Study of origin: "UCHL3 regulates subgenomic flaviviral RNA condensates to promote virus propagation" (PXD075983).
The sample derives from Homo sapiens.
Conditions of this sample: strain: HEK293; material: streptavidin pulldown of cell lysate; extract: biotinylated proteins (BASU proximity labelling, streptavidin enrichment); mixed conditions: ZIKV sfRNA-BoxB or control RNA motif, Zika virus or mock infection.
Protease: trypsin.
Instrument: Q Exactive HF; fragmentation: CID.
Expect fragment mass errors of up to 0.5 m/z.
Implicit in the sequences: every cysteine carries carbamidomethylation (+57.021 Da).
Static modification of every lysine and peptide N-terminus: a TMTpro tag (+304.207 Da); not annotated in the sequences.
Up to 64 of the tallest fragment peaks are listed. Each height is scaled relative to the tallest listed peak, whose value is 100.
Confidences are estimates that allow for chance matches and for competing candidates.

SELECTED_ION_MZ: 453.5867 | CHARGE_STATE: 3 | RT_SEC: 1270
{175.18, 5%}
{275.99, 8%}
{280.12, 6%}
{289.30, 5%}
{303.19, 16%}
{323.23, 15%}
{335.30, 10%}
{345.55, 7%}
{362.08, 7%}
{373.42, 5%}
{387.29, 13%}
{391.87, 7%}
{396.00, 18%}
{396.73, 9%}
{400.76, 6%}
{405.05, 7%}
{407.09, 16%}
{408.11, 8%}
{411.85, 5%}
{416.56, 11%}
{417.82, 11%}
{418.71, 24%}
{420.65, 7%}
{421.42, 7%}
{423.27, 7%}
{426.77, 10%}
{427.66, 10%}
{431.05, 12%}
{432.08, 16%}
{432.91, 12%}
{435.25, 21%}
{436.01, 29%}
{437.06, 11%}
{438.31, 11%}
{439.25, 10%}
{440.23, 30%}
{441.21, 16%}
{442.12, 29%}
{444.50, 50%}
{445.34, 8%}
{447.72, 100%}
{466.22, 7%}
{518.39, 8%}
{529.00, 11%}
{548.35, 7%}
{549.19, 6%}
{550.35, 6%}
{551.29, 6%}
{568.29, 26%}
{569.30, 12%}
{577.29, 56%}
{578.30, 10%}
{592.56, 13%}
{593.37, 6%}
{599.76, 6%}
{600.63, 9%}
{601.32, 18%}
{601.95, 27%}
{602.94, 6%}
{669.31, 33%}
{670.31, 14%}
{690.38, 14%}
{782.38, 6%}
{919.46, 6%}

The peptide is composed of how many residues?
Residue count: 9.

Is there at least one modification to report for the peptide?
None.

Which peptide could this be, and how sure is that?
GSQLTQHQR
Confidence: 99%

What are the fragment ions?
175.18 (y1+), 303.19 (y2+), 440.23 (y3+), 568.29 (y4+), 669.31 (y5+), 335.30 (y5++), 782.38 (y6+), 391.87 (y6++), 362.08 (b1+), 577.29 (b3+), 690.38 (b4+), 396.73 (b5++), 919.46 (b6+), 529.00 (b7++), 423.27 (y3-NH3+), 551.29 (y4-NH3+), 387.29 (b5-H2O++), 447.72 (parent-H2O+++), 569.30 (y4+ isotope), 578.30 (b3+ isotope), 670.31 (y5+ isotope)

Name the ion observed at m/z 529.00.
m/z: 529.00 | Ion: b7++ | Description: the first 7 residues (GSQLTQH), charge 2+

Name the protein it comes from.
Zinc finger protein 404 (ZNF404, Q494X3), residues 367 to 375; the same sequence is also encoded elsewhere (other genes: 1).